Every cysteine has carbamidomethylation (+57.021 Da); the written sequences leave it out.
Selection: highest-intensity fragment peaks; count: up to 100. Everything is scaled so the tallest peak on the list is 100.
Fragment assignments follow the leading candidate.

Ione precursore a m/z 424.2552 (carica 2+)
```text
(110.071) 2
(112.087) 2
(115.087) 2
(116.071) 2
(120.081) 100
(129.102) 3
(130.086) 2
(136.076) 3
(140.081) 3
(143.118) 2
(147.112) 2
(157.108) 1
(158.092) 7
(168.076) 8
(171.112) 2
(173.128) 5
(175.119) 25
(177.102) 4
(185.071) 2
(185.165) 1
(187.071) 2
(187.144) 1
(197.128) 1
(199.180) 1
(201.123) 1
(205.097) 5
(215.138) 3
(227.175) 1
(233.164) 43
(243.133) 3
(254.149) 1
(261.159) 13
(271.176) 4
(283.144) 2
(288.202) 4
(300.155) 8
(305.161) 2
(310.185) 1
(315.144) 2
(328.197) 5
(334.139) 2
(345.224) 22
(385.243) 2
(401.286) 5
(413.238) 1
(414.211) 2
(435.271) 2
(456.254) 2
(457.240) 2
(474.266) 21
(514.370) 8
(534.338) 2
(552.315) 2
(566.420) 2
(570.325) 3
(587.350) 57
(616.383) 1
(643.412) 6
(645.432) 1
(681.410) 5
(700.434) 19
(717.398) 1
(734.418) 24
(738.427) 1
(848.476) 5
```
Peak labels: 175.12 y1 +R, 288.20 y2 +I, 401.29 y3 +L, 587.35 y5 +EG, 734.42 y6 +F, 261.16 b2 +LF, 157.11 y1-H2O, 158.09 y1-NH3, 271.18 y2-NH3, 570.33 y5-NH3, 717.40 y6-NH3, 233.16 a2, 143.12 internal GL-CO, 171.11 internal GL, 187.07 internal EG, 199.18 internal LI-CO, 227.18 internal LI, 300.16 internal EGL, 334.14 internal FEG, 413.24 internal EGLI, 112.09 R-NH3 immonium, 120.08 F immonium
Likeliest peptide: LFEGLIR
Confidence in the match: 0.60
Also possible: FGELLLR [0.15]
The fragments do not clearly separate these candidates.
Observed mass: 846.496 Da

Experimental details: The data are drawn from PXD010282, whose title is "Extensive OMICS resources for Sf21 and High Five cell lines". The study covers Spodoptera frugiperda and Trichoplusia ni. Sample details: strain: Sf21; material: cells; extract: tryptic peptides, high pH reversed-phase prefractionated; method: MaxQuant Andromeda peak list, HCD FTMS. Digestion: trypsin. Processing: isotope clusters collapsed and converted to charge 1; other peaks left as measured.